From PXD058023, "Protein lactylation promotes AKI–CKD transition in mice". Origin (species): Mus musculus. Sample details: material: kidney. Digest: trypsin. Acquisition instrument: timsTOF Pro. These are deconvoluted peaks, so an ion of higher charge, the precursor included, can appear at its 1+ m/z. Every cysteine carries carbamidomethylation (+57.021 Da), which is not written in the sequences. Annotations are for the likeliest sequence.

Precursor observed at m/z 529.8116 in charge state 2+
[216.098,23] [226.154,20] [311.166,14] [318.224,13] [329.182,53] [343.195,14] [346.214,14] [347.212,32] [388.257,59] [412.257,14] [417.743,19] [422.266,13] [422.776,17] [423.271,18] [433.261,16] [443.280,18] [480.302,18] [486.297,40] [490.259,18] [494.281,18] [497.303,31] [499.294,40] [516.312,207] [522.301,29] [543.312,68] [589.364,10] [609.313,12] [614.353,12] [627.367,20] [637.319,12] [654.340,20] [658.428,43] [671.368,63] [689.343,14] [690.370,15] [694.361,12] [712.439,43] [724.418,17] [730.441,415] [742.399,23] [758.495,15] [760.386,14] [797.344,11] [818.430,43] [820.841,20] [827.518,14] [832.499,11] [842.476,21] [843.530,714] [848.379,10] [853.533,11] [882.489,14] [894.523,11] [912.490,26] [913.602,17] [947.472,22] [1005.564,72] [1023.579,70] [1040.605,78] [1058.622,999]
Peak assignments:
388.257 → y4
516.312 → y5
730.441 → y6
843.530 → y7
422.266 → y7++
486.297 → y8++
216.098 → b2
329.182 → b3
543.312 → b4
671.368 → b5
742.399 → b6
499.294 → y5-NH3
311.166 → b3-H2O
654.340 → b5-NH3
1058.622 → prec
343.195 → K[hydroxyisobutyryl]Q internal
Possible identities:
1. SQLK[hydroxyisobutyryl]QAVAK (strong, 90%)
Molecular formula: C46H83N13O15
Monoisotopic mass: 1057.6132 Da
Share of listed intensity explained: 74%
Backbone bonds with an ion: 6 of 8
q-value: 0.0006
Protein: 26S proteasome non-ATPase regulatory subunit 12 (Psmd12, Q9D8W5)
Location: 95-103
Species: Mus musculus
Order not shown by the fragments: V7-K9